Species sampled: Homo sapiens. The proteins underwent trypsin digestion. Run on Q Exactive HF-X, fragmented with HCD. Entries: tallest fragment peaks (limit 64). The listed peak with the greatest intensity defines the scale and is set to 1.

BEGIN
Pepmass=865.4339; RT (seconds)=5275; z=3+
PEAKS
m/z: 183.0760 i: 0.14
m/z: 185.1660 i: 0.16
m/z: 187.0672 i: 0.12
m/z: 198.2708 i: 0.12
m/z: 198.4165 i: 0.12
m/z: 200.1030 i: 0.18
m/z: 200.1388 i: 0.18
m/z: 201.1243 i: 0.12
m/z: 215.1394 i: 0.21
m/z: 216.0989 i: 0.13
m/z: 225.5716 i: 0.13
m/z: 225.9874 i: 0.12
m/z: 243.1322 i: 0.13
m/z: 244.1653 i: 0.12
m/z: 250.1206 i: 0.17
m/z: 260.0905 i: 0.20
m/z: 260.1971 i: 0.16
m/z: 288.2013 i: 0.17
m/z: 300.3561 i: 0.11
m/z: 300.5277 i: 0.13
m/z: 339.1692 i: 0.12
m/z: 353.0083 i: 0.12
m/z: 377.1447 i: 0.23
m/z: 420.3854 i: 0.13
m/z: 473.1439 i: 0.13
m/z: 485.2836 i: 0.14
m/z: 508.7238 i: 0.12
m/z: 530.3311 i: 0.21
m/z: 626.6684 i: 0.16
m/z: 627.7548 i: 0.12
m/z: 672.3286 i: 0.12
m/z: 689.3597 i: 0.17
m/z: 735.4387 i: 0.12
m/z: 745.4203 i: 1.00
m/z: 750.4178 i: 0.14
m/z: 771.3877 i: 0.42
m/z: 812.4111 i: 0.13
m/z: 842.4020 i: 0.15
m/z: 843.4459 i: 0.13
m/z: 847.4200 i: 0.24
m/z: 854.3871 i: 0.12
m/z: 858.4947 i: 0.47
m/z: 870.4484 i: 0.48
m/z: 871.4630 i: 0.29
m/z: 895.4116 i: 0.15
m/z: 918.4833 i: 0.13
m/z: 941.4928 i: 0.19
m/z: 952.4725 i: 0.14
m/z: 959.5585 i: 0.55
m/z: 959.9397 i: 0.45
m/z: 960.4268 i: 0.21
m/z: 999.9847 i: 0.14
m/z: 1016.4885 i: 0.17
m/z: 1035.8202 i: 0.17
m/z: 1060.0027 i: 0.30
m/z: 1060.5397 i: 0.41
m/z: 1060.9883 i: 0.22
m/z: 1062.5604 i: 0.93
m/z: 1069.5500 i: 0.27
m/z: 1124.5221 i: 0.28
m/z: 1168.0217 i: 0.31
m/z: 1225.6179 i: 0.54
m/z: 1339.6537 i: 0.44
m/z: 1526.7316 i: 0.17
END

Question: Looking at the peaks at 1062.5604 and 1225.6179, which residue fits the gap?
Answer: gap=163.0575; residue=tyrosine (Y); residue mass=163.0633

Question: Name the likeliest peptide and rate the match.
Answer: VDKDAELVAQWNYCTLSQEILR 99%

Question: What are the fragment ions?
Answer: y6 (745.42), y9 (1062.56), y8 (959.56), y10 (1225.62), b8 (870.45), y7 (858.49), b17-H2O^2+ (959.94), y11 (1339.65), b7 (771.39), y18-NH3^2+ (1060.54), b10 (1069.55), b17-NH3^2+ (960.43), int(TL) (215.14), y4 (530.33), b9 (941.49), int(AQ) (200.10), y2 (288.20), int(EL) (243.13), int(SQ) (216.10), int(LS) (201.12)

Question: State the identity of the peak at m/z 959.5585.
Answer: The m/z 959.5585 peak is y8, meaning the last 8 residues (TLSQEILR), charge 1+.

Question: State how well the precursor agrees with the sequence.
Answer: Since the calculated m/z is 865.4355, the error works out to -1.8 ppm.